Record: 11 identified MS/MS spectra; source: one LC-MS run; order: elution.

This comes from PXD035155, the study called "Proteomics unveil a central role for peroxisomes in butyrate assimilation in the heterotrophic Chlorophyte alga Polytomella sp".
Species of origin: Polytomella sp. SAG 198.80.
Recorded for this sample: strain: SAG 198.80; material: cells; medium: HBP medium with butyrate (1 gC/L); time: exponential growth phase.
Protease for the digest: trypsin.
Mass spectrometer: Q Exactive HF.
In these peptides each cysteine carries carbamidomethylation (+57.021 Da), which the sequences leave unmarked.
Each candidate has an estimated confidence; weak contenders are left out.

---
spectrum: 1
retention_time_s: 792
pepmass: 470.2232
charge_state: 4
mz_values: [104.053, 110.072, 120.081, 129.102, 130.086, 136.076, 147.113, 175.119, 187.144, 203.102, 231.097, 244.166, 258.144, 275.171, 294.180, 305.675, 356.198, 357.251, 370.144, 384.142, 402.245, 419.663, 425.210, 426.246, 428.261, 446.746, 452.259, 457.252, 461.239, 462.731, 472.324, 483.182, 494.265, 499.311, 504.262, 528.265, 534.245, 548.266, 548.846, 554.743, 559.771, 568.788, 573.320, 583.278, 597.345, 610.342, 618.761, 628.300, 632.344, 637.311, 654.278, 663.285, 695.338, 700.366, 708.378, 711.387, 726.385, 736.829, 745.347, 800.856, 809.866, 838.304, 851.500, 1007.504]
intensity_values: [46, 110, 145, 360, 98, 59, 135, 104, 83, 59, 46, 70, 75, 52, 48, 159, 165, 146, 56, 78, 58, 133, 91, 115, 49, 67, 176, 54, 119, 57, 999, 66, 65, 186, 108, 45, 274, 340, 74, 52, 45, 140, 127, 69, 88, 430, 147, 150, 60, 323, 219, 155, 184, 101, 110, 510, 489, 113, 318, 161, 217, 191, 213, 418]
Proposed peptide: MKETDHEDELREAFK
Chance of being right: 0.99
Interpreted peaks: 104.053 imm(M), 110.072 imm(H), 120.081 imm(F), 129.102 y1-H2O, 130.086 y1-NH3, 147.113 y1, 294.180 y2, 425.210 y10(3+), 446.746 y7(2+), 483.182 internal ETDH, 494.265 y4, 504.262 y8(2+), 559.771 y9-H2O(2+), 568.788 y9(2+), 628.300 y10-H2O(2+), 632.344 y5-H2O, 637.311 y10(2+), 736.829 y12-NH3(2+), 745.347 y12(2+), 800.856 y13-H2O(2+), 809.866 y13(2+), 1007.504 y8

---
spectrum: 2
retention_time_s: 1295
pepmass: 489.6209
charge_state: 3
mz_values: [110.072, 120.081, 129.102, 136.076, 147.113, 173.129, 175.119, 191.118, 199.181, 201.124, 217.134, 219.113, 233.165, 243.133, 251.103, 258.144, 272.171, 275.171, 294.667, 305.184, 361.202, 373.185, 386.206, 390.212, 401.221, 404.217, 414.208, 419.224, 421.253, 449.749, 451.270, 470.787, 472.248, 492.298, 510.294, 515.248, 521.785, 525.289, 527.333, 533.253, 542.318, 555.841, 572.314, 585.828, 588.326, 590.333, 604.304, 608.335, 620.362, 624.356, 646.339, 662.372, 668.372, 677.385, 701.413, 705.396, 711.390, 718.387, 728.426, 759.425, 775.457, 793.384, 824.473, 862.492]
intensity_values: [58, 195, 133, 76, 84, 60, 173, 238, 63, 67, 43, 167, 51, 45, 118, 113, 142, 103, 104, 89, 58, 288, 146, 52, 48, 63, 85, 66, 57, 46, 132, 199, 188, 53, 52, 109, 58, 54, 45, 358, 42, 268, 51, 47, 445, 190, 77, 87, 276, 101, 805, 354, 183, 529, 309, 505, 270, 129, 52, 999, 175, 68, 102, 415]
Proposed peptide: INEGIVISVGPGRR
Chance of being right: 0.99
Interpreted peaks: 175.119 y1, 421.253 y8(2+), 470.787 y9(2+), 525.289 y5-NH3, 527.333 y10(2+), 542.318 y5, 555.841 y11(2+), 608.335 b6-H2O, 620.362 y12(2+), 624.356 y6-NH3, 668.372 y13-H2O(2+), 677.385 y13(2+), 711.390 y7-NH3, 728.426 y7, 824.473 y8-NH3

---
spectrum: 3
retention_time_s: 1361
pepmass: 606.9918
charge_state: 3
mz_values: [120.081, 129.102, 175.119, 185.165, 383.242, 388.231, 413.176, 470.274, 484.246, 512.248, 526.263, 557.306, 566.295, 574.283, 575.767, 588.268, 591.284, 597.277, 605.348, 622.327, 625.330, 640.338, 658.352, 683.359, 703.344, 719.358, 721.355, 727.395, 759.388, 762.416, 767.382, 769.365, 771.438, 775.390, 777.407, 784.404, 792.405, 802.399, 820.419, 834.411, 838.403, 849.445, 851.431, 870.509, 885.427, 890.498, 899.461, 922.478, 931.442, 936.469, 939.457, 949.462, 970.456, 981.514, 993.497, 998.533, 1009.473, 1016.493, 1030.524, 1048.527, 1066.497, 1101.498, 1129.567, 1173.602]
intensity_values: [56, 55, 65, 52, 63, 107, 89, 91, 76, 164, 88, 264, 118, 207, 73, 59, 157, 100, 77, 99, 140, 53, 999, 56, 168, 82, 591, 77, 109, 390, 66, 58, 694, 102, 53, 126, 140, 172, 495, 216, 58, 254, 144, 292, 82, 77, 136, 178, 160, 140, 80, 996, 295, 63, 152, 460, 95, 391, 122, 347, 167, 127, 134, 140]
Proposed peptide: KTNTEFVEVITSSHVK
Chance of being right: 0.99
Interpreted peaks: 120.081 imm(F), 129.102 y1-H2O, 383.242 y3, 413.176 internal TSSH, 470.274 y4, 557.306 y5, 574.283 b5, 640.338 y6-H2O, 658.352 y6, 703.344 b6-H2O, 721.355 b6, 771.438 y7, 802.399 b7-H2O, 820.419 b7, 870.509 y8, 931.442 b8-H2O, 949.462 b8, 1030.524 b9-H2O, 1048.527 b9

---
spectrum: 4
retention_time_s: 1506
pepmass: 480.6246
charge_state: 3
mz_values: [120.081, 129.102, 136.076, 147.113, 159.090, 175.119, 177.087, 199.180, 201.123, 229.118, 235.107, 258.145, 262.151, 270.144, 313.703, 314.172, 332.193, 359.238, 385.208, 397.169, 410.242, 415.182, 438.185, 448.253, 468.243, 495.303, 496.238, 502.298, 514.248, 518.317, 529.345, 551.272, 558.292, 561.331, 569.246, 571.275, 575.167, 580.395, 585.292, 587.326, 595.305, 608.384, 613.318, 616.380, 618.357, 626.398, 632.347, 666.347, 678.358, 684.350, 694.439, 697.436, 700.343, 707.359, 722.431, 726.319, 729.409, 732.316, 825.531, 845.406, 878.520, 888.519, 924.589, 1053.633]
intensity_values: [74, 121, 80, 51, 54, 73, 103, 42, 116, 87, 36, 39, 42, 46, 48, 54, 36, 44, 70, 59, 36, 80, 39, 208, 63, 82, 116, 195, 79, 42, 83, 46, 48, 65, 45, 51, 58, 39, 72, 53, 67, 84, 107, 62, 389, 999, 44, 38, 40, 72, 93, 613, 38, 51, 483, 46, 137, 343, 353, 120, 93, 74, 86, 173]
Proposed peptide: SSLVEVKAPGIIAR
Chance of being right: 0.99
Interpreted peaks: 175.119 y1, 270.144 b3-H2O, 313.703 y6(2+), 359.238 y3, 518.317 y10-H2O(2+), 529.345 y5, 626.398 y6, 697.436 y7, 825.531 y8, 1053.633 y10

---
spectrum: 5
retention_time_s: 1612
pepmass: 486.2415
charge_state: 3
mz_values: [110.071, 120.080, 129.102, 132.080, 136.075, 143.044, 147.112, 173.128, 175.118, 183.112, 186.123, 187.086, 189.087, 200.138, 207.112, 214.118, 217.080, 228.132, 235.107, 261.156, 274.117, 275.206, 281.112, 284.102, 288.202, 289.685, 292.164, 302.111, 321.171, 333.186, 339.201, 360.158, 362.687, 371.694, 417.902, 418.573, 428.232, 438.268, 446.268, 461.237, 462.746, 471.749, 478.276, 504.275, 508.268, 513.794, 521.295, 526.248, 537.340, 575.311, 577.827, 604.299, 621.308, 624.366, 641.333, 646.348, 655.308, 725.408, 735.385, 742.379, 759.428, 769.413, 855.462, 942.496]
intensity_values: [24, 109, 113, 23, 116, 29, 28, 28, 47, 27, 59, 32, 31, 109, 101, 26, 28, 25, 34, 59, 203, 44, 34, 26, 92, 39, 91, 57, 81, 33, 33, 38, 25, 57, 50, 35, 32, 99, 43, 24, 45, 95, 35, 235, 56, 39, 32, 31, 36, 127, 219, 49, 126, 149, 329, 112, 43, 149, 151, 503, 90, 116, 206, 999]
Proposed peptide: DWNVSLTHSELR
Chance of being right: 0.99
Interpreted peaks: 110.071 imm(H), 175.118 y1, 186.123 internal NV-CO, 189.087 internal SE-CO, 214.118 internal NV, 217.080 internal SE, 274.117 a2, 284.102 b2-H2O, 288.202 y2, 302.111 b2, 321.171 y5(2+), 362.687 y6-H2O(2+), 371.694 y6(2+), 428.232 y7(2+), 462.746 y8-H2O(2+), 471.749 y8(2+), 504.275 y4, 641.333 y5, 742.379 y6, 855.462 y7, 942.496 y8

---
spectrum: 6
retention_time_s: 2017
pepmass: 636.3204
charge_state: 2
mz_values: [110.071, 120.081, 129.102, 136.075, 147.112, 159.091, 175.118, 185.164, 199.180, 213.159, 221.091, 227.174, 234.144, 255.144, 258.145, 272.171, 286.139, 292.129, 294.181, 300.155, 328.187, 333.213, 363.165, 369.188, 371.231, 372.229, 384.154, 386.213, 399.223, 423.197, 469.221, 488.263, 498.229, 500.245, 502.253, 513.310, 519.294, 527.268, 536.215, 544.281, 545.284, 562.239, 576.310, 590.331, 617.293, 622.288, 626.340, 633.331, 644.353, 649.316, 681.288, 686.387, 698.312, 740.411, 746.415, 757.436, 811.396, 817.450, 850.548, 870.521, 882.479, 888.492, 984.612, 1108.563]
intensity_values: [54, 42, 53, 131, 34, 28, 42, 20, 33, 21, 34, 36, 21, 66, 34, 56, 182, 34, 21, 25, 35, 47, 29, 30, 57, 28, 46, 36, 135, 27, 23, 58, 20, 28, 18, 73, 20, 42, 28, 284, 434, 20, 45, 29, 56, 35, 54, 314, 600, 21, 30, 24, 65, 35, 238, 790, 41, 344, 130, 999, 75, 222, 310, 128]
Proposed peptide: YGYAAIGGWSVK
Chance of being right: 0.90
Interpreted peaks: 129.102 y1-H2O, 136.075 imm(Y), 147.112 y1, 159.091 imm(W), 221.091 b2, 292.129 internal GYA, 333.213 y3, 363.165 internal GYAA, 384.154 b3, 519.294 y4, 576.310 y5, 633.331 y6, 746.415 y7, 817.450 y8, 888.492 y9, 1108.563 y11

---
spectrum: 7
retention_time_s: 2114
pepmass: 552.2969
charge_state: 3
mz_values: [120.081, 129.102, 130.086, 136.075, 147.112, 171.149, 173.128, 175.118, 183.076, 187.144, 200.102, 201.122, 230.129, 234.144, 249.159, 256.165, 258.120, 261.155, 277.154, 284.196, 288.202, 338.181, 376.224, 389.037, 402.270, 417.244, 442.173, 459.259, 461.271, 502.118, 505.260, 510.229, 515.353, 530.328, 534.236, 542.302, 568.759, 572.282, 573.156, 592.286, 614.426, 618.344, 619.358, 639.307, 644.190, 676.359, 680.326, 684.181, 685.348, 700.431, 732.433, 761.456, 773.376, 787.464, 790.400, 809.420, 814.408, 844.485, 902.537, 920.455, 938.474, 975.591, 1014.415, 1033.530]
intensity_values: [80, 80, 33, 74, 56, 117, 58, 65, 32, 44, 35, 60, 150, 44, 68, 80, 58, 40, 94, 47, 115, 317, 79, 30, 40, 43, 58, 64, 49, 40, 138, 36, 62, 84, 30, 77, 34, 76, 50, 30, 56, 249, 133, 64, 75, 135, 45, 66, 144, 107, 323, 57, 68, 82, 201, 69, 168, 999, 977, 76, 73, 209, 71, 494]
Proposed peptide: IYVLTQFNSQSLNK
Chance of being right: 0.90
Interpreted peaks: 120.081 imm(F), 129.102 y1-H2O, 130.086 y1-NH3, 136.075 imm(Y), 147.112 y1, 249.159 a2, 261.155 y2, 277.154 b2, 376.224 b3, 461.271 y4, 676.359 y6, 773.376 y7-NH3, 790.400 y7, 920.455 y8-NH3

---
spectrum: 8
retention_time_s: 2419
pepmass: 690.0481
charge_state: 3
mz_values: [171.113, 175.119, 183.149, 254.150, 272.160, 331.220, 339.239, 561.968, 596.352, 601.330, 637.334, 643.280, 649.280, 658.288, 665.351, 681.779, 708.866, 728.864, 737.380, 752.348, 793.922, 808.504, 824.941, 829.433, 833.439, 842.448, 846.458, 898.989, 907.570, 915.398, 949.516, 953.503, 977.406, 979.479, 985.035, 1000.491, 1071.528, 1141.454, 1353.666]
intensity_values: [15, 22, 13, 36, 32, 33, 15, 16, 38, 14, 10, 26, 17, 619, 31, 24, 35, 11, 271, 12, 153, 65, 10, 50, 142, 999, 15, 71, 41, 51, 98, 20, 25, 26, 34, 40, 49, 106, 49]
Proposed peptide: VATLPLGSGALAGNPFGVDRR
Chance of being right: 0.99
Interpreted peaks: 171.113 b2, 175.119 y1, 254.150 b3-H2O, 272.160 b3, 331.220 y2, 601.330 y11(2+), 665.351 y13(2+), 708.866 y14(2+), 728.864 y15-NH3(2+), 737.380 y15(2+), 793.922 y16(2+), 829.433 y7-NH3, 833.439 y17-H2O(2+), 842.448 y17(2+), 846.458 y7, 898.989 y18(2+), 949.516 y19(2+), 985.035 y20(2+), 1000.491 y9-NH3, 1071.528 y10-NH3

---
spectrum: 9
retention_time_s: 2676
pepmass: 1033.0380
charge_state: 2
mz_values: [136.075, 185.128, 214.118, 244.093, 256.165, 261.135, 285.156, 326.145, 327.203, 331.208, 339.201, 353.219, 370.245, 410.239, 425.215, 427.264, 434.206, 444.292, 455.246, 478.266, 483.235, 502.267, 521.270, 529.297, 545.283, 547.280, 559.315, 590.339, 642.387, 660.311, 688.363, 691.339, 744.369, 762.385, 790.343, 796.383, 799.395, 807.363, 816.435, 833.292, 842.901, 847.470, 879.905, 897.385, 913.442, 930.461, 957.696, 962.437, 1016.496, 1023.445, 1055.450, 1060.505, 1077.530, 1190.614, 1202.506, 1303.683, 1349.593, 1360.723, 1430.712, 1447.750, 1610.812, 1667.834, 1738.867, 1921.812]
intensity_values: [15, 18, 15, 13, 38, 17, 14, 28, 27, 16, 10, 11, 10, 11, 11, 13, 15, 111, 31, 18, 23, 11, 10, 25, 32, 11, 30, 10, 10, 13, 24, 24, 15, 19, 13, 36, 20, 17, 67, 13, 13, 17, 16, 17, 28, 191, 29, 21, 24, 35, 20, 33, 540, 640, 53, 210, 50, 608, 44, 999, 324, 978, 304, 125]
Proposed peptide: LAAAAGYSGIIFNQEDLGVR
Chance of being right: 0.99
Interpreted peaks: 136.075 imm(Y), 185.128 b2, 214.118 internal AAA, 256.165 b3, 285.156 internal AAAA, 327.203 b4, 331.208 y3, 427.264 y4-NH3, 444.292 y4, 559.315 y5, 688.363 y6, 744.369 b9-H2O, 799.395 y7-NH3, 913.442 y8-NH3, 930.461 y8, 1060.505 y9-NH3, 1077.530 y9, 1190.614 y10, 1360.723 y12, 1430.712 y13-NH3, 1447.750 y13, 1610.812 y14, 1667.834 y15, 1738.867 y16

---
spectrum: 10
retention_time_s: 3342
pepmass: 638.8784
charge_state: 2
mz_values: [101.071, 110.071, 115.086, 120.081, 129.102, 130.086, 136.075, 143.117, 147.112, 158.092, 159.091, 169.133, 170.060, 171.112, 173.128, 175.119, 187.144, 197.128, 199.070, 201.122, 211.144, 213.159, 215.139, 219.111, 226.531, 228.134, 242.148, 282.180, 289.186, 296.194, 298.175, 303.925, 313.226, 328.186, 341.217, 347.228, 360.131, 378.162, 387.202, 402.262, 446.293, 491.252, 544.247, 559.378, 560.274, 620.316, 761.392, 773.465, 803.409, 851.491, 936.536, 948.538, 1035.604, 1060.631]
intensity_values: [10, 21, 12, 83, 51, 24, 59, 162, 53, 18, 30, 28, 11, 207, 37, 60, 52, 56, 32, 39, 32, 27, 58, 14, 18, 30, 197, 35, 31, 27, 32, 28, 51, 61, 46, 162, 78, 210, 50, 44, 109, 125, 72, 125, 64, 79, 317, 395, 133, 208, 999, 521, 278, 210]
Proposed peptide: GLAVYDVLVSLK
Chance of being right: 0.99
Interpreted peaks: 129.102 y1-H2O, 130.086 y1-NH3, 136.075 imm(Y), 143.117 a2, 147.112 y1, 171.112 b2, 173.128 internal SL-CO, 201.122 internal SL, 213.159 internal VL, 242.148 b3, 328.186 internal DVL, 341.217 b4, 347.228 y3, 378.162 internal VYD, 446.293 y4, 559.378 y5, 936.536 y8, 1035.604 y9

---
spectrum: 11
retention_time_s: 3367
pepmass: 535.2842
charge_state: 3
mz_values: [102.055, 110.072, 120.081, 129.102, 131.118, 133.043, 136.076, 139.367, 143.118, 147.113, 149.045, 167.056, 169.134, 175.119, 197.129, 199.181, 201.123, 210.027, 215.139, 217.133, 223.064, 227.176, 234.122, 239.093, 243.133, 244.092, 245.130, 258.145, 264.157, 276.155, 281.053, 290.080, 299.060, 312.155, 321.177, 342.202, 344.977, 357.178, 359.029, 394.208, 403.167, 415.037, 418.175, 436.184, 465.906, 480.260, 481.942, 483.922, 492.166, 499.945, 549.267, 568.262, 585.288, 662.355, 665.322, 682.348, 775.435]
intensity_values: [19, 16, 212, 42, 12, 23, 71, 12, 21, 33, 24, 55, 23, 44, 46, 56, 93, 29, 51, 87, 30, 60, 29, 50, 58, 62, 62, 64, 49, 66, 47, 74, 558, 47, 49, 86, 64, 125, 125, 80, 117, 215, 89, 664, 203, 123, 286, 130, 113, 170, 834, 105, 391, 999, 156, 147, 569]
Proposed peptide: VELENPFILLCEK
Chance of being right: 0.99
Interpreted peaks: 102.055 imm(E), 120.081 imm(F), 129.102 y1-H2O, 133.043 imm(C(cam)), 147.113 y1, 199.181 internal IL-CO, 201.123 a2, 215.139 internal EL-CO, 217.133 internal PF-CO, 227.176 internal IL, 243.133 internal EL, 244.092 internal EN, 245.130 internal PF, 258.145 y2-H2O, 276.155 y2, 290.080 internal CE, 342.202 b3, 357.178 internal LEN, 403.167 internal LCE, 418.175 y3-H2O, 436.184 y3, 549.267 y4, 568.262 b5-NH3, 585.288 b5, 662.355 y5, 665.322 b6-NH3, 682.348 b6, 775.435 y6